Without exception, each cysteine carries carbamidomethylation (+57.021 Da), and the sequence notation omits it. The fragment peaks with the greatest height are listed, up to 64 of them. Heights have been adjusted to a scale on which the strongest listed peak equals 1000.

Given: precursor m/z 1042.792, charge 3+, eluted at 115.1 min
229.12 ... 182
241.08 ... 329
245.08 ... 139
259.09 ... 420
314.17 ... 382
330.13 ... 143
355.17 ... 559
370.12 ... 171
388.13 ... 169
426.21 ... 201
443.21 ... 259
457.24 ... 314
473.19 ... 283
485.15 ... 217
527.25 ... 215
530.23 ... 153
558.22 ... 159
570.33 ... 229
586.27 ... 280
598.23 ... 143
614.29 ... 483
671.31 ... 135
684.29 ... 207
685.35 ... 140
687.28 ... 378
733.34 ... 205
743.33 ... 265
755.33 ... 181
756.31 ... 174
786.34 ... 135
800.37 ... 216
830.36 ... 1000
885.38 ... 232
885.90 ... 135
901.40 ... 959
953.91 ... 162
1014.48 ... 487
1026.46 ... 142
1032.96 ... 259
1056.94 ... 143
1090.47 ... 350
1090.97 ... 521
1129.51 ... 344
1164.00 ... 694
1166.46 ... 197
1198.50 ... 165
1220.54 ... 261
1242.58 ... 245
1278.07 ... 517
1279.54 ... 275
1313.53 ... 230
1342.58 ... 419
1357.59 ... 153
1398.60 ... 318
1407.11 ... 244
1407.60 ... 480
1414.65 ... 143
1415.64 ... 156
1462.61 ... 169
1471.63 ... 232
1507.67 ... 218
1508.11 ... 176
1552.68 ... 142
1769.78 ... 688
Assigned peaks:
y3: 355.17
y4: 426.21
y5: 527.25
y6: 614.29
y7: 743.33
y8: 830.36
y9: 901.40
y10: 1014.48
y11: 1129.51
y12: 1242.58
y14: 1414.65
y18 2+: 953.91
y20 2+: 1032.96
y21 2+: 1090.47
y22 2+: 1164.00
y24 2+: 1278.07
y25 2+: 1342.58
y26 2+: 1407.11
y27 2+: 1471.63
b3: 314.17
b4: 443.21
b6: 687.28
b7: 800.37
b11: 1220.54
b12: 1357.59
b16 2+: 885.38
b19 2+: 1056.94
y26-NH3 2+: 1398.60
y27-H2O 2+: 1462.61
internal DL: 229.12
internal EE-H2O: 241.08
internal ED: 245.08
internal EE: 259.09
internal AEE: 330.13
internal EEE-H2O: 370.12
internal EEE: 388.13
y21 2+ isotope: 1090.97
y26 2+ isotope: 1407.60
y14 isotope: 1415.64
Ranked matches:
- LAEEEDLFDSAHPEEGDLDLASESTAHAQ - secure
Mods: none
Share of listed intensity explained: 71%
Neutral mass: 3125.354 Da

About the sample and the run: The biological material was derived from Homo sapiens. The sample: strain: K562; treatment: none (nuclear proteome); extract: nuclear extract, FASP digest; method: label-free, SAX fractionation; fraction: SAX pH 3. Fragmentation by HCD.